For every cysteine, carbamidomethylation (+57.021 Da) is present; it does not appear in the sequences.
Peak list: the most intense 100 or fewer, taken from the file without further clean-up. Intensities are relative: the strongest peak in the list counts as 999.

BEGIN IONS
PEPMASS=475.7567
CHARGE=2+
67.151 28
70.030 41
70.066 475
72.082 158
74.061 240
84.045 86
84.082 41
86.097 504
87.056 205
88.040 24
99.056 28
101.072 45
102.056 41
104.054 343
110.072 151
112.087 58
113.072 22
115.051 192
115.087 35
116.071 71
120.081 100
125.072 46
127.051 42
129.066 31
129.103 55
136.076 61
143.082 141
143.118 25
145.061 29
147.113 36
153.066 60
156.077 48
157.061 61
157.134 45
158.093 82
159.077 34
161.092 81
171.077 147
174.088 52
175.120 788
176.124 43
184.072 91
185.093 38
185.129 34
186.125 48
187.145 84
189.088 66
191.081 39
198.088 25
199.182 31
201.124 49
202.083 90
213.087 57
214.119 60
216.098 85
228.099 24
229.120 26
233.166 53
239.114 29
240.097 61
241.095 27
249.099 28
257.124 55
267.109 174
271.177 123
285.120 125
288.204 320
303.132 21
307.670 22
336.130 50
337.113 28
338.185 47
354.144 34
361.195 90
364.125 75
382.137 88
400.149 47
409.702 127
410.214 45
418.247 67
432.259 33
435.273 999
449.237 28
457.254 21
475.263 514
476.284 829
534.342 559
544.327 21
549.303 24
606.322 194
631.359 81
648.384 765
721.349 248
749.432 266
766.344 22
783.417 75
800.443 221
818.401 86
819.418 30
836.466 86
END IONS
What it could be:
1) GGSTNVFIR: confident, 99%
PTMs: none
Calculated mass: 949.4981 Da
Precursor mass error: +0.8 ppm
Matched intensity: 53%
Backbone bonds with an ion: 7 of 8
Protein: Uncharacterized protein (SRIMR7_42235, A0ABY3ZF05)
Location: 195-203
Taxon: Streptomyces rimosus
Precursor neutral mass: 949.499 Da
Explained peaks: 72.082 [Imm-V]; 74.061 [Imm-T]; 86.097 [Imm-L/I]; 87.056 [a2+]; 112.087 [Imm-R-NH3]; 115.051 [b2+]; 120.081 [Imm-F]; 127.051 [GS-H2O internal]; 145.061 [GS internal]; 158.093 [y1-NH3+]; 161.092 [ST-CO internal]; 171.077 [ST-H2O internal]; 174.088 [a3+]; 175.120 [y1+]; 176.124 [y1+ isotope]; 184.072 [b3-H2O+]; 186.125 [NV-CO internal]; 189.088 [ST internal]; 198.088 [TN-H2O internal]; 202.083 [b3+]; 214.119 [NV internal]; 216.098 [TN internal]; 271.177 [y2-NH3+]; 285.120 [b4-H2O+]; 288.204 [y2+]; 303.132 [b4+]; 400.149 [b5-NH3+]; 418.247 [y3-NH3+]; 435.273 [y3+]; 534.342 [y4+]; 631.359 [y5-NH3+]; 648.384 [y5+]; 749.432 [y6+]; 836.466 [y7+]

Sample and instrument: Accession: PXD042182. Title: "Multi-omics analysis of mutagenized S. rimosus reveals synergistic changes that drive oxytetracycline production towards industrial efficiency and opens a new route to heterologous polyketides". Taxonomy: Streptomyces rimosus subsp. rimosus. The sample: material: cells. The protein sample was treated with trypsin for digestion. Data acquired on Q Exactive HF. Note that fragments of known charge are reported as if singly charged.